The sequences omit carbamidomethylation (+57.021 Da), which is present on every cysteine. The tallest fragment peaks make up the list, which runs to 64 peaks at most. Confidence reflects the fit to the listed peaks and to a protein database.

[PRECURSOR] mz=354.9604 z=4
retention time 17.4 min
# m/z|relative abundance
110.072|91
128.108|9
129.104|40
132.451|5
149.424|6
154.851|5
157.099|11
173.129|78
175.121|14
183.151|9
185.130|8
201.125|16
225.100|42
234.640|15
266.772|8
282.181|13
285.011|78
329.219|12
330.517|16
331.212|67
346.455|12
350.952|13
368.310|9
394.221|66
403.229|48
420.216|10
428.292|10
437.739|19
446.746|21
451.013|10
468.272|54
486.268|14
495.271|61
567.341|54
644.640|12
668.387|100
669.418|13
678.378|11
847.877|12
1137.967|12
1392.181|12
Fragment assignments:
- 110.07: Imm-H
- 129.10: internal GV-CO
- 157.10: internal GV
- 173.13: internal VT-CO
- 175.12: y1
- 201.13: internal VT
- 225.10: internal SH
- 234.64: y4(2+)
- 329.22: b3
- 330.52: y9(3+)
- 331.21: y3
- 394.22: y7-H2O(2+)
- 403.23: y7(2+)
- 428.29: b4
- 437.74: y8-H2O(2+)
- 446.75: y8(2+)
- 468.27: y4
- 486.27: y9-H2O(2+)
- 495.27: y9(2+)
- 567.34: y5
- 668.39: y6
Peptide call: KVTVPSHTVHGVR - 99%
Molecular formula: C62H105N21O17 | Calculated monoisotopic mass: 1415.7997 Da | Error: +9.0 ppm | Species: Homo sapiens | Measured neutral mass: 1415.812 Da | Order not fixed by the main ion series: K1-T3, G11-V12

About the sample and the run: The sample is from Homo sapiens. MS2 fragmentation method: HCD.